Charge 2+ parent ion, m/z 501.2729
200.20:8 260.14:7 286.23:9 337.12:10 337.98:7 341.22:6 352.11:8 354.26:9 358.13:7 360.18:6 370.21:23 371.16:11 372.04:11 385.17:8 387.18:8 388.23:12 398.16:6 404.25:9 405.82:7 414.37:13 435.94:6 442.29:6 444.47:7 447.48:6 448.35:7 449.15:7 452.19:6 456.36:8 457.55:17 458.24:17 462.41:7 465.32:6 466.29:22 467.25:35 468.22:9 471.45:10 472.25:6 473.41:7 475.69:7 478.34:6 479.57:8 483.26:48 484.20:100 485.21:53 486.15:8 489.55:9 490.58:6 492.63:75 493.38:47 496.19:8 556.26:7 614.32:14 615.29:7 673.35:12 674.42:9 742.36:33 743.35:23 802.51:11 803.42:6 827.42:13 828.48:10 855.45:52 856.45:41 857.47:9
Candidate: no reliable match

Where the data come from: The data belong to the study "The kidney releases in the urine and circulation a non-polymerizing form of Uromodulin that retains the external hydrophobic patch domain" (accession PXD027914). This sample is of Homo sapiens origin. Cleavage enzyme: chymotrypsin. Fragmentation mode: CID. Low-resolution MS/MS; allow 0.5 m/z on fragment masses.